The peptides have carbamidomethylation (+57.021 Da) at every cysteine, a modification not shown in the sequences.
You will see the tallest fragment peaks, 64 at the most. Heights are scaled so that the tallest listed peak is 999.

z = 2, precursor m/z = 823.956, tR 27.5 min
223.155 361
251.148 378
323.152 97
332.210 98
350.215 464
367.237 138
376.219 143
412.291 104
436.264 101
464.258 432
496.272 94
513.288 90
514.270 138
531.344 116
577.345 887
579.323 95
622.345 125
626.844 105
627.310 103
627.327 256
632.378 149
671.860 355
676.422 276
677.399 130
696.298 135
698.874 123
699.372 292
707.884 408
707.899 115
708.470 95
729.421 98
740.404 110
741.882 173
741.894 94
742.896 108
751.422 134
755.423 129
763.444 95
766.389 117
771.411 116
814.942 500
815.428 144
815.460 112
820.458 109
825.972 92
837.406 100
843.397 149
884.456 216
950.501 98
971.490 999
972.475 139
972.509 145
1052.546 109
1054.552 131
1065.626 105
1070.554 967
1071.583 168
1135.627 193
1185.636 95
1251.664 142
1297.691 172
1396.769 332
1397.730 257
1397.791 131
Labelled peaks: 376.219 [y4] | 627.327 [y6 +NH] | 740.404 [y7 +L] | 884.456 [y9 +GS] | 971.490 [y10 +S] | 1070.554 [y11 +V] | 1297.691 [y13 +NI] | 1396.769 [y14 +V] | 698.874 [y14++] | 755.423 [y15++ +I] | 251.148 [b2 +HI] | 350.215 [b3 +V] | 464.258 [b4 +N] | 577.345 [b5 +I] | 676.422 [b6 +V] | 763.444 [b7 +S] | 820.458 [b8 +G] | 671.860 [b13++] | 1052.546 [y11-H2O] | 332.210 [b3-H2O] | 741.894 [b15-H2O++] | 223.155 [a2] | 436.264 [a4] | 814.942 [prec-H2O++] | 815.428 [prec-NH3++]
Interpretation: HIVNIVSGSLNHAASK
Certainty: very high
Protein: Serine--tRNA ligase, cytoplasmic (SARS1, P49591) | Location: 360-375 | Species: Homo sapiens | Peptide ends: one end was not made by the enzyme | Order not fixed by the main ion series: N11-H12, A14-K16

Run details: Source organism: Homo sapiens. Conditions of this sample: material: esophagogastric junction tissue. Digestion enzyme: trypsin. Instrument = autoflex.